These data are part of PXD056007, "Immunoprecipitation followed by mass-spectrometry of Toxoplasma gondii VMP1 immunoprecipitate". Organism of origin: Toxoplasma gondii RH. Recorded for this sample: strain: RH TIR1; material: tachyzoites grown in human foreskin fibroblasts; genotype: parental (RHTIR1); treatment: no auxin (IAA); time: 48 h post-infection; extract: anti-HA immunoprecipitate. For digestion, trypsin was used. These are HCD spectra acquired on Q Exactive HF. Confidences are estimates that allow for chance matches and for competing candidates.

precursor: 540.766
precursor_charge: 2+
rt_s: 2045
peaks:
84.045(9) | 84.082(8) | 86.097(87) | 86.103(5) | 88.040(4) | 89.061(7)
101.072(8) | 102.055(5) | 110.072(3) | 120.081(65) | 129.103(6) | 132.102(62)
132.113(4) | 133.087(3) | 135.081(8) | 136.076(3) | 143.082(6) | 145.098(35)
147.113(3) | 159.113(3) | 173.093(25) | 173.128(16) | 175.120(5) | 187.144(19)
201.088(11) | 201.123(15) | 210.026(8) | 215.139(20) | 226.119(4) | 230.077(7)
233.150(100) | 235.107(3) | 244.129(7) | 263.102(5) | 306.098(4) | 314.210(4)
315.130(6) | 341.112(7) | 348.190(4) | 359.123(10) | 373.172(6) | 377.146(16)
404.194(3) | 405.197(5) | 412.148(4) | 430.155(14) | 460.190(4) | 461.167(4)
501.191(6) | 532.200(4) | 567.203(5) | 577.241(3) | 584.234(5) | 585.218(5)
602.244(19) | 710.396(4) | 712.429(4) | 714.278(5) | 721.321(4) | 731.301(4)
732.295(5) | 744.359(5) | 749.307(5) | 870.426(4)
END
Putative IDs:
  TAAENDFVTL - 99%
Molecular formula: C47H73N11O18 | Theoretical neutral mass: 1079.5135 Da | Matched intensity: 78% | From protein: Keratin, type II cytoskeletal 2 epidermal (KRT2, P35908) | Organism: Homo sapiens | Specificity: one end was not made by the enzyme | Order not fixed by the main ion series: T1-A2, N5-D6
Matched peaks: 84.045: E-18 immonium, 86.097: L/I immonium, 88.040: D immonium, 102.055: E immonium, 120.081: F immonium, 132.102: y1, 143.082: int. AA, 145.098: a2, 173.093: b2, 173.128: int. VT-28, 201.088: int. AE, 201.123: int. VT, 215.139: y2-18, 226.119: b3-18, 230.077: int. ND, 233.150: y2, 235.107: int. DF-28, 244.129: b3, 263.102: int. DF, 314.210: y3-18, 315.130: int. AEN, 341.112: int. END-18, 348.190: int. FVT, 359.123: int. END, 373.172: b4, 377.146: int. NDF, 430.155: int. AEND, 584.234: b6-18, 585.218: b6-17, 602.244: b6, 721.321: a7, 731.301: b7-18, 749.307: b7